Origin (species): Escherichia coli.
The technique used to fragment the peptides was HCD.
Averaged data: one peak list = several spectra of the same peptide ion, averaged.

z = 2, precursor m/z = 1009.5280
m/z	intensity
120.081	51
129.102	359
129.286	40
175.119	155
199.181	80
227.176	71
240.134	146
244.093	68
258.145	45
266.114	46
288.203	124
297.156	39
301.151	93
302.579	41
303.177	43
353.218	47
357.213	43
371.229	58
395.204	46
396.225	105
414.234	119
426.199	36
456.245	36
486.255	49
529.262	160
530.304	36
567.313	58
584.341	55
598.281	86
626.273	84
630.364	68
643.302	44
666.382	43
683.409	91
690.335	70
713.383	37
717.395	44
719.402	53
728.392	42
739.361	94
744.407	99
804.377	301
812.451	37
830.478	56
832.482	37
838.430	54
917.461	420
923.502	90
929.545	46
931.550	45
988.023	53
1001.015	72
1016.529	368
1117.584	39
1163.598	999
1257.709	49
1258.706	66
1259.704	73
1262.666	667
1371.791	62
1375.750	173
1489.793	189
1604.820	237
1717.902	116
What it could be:
1. [Carbamyl]-EKLDNLVFVINC[Carbamidomethyl]NLQR, probable, 85%
2. EK[Carbamyl]LDNLVFVINC[Carbamidomethyl]NLQR, unlikely, 10%
Mods: carbamylation on the N-terminus and carbamidomethylation on C12
Share of listed intensity explained: 66%
From protein: Pyruvate dehydrogenase E1 component (aceE, P0AFG8)
Position in protein: 249-264
Species: Escherichia coli
Stretches of unproven order: N13-L14
Explained peaks (first sequence): 120.08 imm. F, 175.12 y1, 301.15 b2, 303.18 y2, 357.21 int. KLD, 396.23 b3-H2O, 414.23 b3, 456.25 int. LDNL, 529.26 b4, 530.30 y4, 626.27 b5-NH3, 643.30 b5, 690.34 y5, 739.36 b6-NH3, 804.38 y6, 838.43 b7-NH3, 917.46 y7, 923.50 y15++, 1001.02 prec-NH3++, 1016.53 y8, 1163.60 y9, 1262.67 y10, 1375.75 y11, 1489.79 y12, 1604.82 y13, 1717.90 y14